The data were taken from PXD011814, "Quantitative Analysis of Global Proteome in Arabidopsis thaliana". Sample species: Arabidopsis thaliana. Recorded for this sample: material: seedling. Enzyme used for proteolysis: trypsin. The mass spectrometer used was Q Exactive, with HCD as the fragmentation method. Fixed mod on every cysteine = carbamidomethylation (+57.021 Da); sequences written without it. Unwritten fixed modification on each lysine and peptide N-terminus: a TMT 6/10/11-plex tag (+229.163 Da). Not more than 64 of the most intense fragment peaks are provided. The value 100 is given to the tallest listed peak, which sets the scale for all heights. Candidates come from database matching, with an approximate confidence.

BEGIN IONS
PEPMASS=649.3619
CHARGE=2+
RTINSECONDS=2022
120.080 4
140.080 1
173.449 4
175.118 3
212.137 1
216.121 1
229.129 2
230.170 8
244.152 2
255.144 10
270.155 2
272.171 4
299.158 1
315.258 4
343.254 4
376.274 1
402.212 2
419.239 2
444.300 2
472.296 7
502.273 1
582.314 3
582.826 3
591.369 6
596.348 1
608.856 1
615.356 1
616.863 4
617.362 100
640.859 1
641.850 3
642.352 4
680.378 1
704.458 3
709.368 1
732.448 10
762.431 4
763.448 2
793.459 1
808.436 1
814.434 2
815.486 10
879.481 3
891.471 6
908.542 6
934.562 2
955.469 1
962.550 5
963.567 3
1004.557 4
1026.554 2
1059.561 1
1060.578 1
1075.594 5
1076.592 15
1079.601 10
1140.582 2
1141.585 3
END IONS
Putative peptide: LEFLM[+15.9949]FPR
ID confidence: leaning
Competing matches: IEFLM[+15.9949]FPR (doubtful)
The sequence fits with Ile and with Leu.
Measured neutral mass: 1296.709 Da
Annotated peaks for the first candidate: 617.362 -> parent-CH4SO++, 815.486 -> b5-CH4SO, 732.448 -> b4, 255.144 -> y2-NH3, 230.170 -> tag ion, 472.296 -> b2, 591.369 -> a3, 891.471 -> y7-CH4SO, 962.550 -> b6-CH4SO, 120.080 -> imm. F, 343.254 -> b1, 762.431 -> y6-CH4SO, 272.171 -> y2, 315.258 -> a1, 879.481 -> b5, 175.118 -> y1, 704.458 -> a4, 419.239 -> y3, 402.212 -> y3-NH3, 444.300 -> a2, 1026.554 -> b6, 615.356 -> y5-CH4SO, 955.469 -> y7, 502.273 -> y4-CH4SO